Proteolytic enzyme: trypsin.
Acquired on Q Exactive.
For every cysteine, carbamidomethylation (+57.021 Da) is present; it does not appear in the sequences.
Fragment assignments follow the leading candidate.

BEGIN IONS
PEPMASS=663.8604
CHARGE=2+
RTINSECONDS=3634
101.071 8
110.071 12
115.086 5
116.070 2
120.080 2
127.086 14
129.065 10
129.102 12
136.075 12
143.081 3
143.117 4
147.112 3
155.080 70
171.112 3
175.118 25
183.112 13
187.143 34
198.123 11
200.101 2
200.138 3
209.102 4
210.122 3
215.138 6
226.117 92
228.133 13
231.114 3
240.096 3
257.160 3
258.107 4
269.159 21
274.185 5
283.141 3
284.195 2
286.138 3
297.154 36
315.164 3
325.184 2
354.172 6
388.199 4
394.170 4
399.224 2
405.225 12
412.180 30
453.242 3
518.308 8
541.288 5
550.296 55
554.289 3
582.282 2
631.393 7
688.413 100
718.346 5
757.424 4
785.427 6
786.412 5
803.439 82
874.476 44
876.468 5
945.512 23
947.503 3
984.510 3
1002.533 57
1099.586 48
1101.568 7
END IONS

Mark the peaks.
175.118 is y1, 274.185 is y2, 405.225 is y3, 518.308 is y4, 631.393 is y5, 688.413 is y6, 803.439 is y7, 874.476 is y8, 945.512 is y9, 1002.533 is y10, 1099.586 is y11, 550.296 is y11²⁺, 129.065 is b2, 228.133 is b3, 325.184 is b4, 453.242 is b6, 257.160 is y2-NH3, 388.199 is y3-NH3, 786.412 is y7-NH3, 210.122 is b3-H2O, 101.071 is a2, 200.138 is a3, 115.086 is internal AA-CO, 127.086 is internal PG-CO, 143.081 is internal AA, 143.117 is internal AV-CO, 155.080 is internal PG, 171.112 is internal AV, 200.101 is internal GAA, 226.117 is internal PGA, 231.114 is internal MV, 258.107 is internal AAN[+0.9840], 284.195 is internal GLI, 286.138 is internal N[+0.9840]GL, 297.154 is internal PGAA, 399.224 is internal N[+0.9840]GLI, 412.180 is internal PGAAN[+0.9840]

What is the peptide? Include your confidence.
GAVPGAAN[+0.9840]GLIMVR 99%

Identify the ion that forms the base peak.
Ion: y6. m/z: 688.413. Corresponds to the last 6 residues (GLIMVR), charge 1+.